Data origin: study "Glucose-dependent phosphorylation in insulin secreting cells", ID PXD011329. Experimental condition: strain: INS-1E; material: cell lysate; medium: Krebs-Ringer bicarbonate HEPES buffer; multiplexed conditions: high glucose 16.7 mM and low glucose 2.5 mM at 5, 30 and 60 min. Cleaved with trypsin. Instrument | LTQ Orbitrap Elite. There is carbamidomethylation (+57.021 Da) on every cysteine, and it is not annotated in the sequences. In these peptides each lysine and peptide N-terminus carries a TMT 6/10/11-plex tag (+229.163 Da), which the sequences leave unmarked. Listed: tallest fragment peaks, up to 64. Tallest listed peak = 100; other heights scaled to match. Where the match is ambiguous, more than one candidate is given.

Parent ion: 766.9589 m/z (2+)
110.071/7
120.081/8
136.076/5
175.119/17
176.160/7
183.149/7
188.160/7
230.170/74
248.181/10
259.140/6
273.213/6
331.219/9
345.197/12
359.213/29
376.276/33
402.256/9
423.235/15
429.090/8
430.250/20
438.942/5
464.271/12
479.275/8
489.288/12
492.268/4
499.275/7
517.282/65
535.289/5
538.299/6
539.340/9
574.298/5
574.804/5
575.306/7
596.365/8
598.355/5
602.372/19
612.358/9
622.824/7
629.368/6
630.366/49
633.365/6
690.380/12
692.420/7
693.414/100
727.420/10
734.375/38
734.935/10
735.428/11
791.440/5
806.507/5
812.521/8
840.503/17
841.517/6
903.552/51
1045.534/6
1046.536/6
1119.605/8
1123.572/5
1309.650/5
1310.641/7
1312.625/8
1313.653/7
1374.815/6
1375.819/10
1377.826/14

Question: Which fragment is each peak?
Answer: 693.414 [y4], 230.170 [cleaved tag], 517.282 [b3], 903.552 [y6], 630.366 [b4], 376.276 [y1], 359.213 [b1], 430.250 [b2], 602.372 [a4], 840.503 [b6], 489.288 [a3], 727.420 [b5], 331.219 [a1], 402.256 [a2], 539.340 [y2], 612.358 [b4-H2O], 596.365 [y3], 499.275 [b3-H2O], 136.076 [imm. Y]

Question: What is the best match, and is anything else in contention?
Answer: {"EASLPLPGYK": "firm, 99%"}

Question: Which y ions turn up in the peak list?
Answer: y1, y2, y3, y4 and y6.

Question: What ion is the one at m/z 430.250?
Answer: For m/z 430.250, the assignment is b2: the first 2 residues (EA), charge 1+.